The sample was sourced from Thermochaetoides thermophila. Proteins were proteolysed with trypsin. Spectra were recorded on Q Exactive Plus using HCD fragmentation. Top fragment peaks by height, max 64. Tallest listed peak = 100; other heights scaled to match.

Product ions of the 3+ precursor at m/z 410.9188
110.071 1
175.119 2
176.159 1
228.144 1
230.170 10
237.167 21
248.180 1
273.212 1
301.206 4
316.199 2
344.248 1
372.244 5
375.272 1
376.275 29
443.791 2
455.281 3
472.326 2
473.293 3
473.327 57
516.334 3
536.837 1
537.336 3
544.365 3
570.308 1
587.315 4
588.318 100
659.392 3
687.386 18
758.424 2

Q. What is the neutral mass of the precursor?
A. 1229.735 Da; that is (m/z − 1.00728) times 3.

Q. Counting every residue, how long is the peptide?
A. Residues: 8.

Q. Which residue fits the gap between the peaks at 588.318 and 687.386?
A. Gap of 99.068 observed, consistent with residue mass 99.068 for valine (V).

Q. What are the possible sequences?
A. {"[TMT6plex]-AATDVAPK[TMT6plex]": "99%"}

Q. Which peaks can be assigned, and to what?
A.
cleaved tag	230.170
y2++	237.167
a1	273.212
b1	301.206
a2	344.248
b2	372.244
y1	376.275
b3-H2O	455.281
b3	473.293
y2	473.327
y3	544.365
b4-H2O	570.308
b4	588.318
a5	659.392
b5	687.386
b6	758.424

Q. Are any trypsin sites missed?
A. Zero missed sites.

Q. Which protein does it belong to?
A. Putative chaperone binding protein (CTHT_0043630, G0S8W2, Chaetomium thermophilum), residues 176 to 183.

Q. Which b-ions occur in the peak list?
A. b1, b2, b3, b4, b5 and b6.